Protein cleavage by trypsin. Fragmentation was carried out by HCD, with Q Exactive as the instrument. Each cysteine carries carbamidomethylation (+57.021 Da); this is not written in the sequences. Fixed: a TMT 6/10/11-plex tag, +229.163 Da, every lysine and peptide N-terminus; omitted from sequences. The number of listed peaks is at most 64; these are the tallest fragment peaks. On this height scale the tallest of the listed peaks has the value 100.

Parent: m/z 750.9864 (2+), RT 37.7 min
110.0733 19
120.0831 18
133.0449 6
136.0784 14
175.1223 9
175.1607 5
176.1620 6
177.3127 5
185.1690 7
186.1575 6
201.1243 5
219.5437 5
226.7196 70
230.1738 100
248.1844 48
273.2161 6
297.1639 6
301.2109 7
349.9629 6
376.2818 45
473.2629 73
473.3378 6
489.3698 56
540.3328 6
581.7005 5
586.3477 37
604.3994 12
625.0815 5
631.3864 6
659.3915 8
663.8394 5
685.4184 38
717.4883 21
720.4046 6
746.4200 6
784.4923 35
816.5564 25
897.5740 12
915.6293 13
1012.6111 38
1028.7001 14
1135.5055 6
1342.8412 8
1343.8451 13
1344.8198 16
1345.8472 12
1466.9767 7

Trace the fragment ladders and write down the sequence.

The precursor is at m/z 750.9864, its charge is 2+, and its neutral mass is 1499.958 Da.

From a start of water plus a proton (19.018), the y ions read from the C-terminal end:
y1 376.2818: +357.2640 = K(+229.16)
y2 489.3698: +113.0880 = L/I
y3 604.3994: +115.0296 = D
y4 717.4883: +113.0889 = L/I
y5 816.5564: +99.0681 = V
y6 915.6293: +99.0729 = V
y7 1028.7001: +113.0708 = L/I
Last y ion to whole peptide (MH+): 472.27 = perhaps D + Q, or E + N, or G + W, after taking off the terminal +229.16 (order unknown)

We read the b series from the N-terminus, starting from a proton (1.007):
b1 301.2109: +300.2036 = A with the terminal +229.16
b3 473.2629: +172.0520 = perhaps D + G (order unknown)
b4 586.3477: +113.0848 = L/I
b5 685.4184: +99.0707 = V
b6 784.4923: +99.0739 = V
b7 897.5740: +113.0817 = L/I
b8 1012.6111: +115.0371 = D
What is left from the last b ion to MH+ less water: 470.34 = perhaps K(+229.16) + L/I (order unknown)

From these steps alone: A<172.0520>LVVLDLK. Any L could be I.

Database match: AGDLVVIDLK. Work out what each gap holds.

172.0520: GD, 172.048 by calculation
Total: 1499.933 Da calculated, 1499.958 Da from the precursor.

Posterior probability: 0.99
Marked peaks: 376.2818 [y1]; 489.3698 [y2]; 604.3994 [y3]; 717.4883 [y4]; 816.5564 [y5]; 915.6293 [y6]; 1028.7001 [y7]; 301.2109 [b1]; 473.2629 [b3]; 586.3477 [b4]; 685.4184 [b5]; 784.4923 [b6]; 897.5740 [b7]; 1012.6111 [b8]; 273.2161 [a1]; 230.1738 [cleaved tag]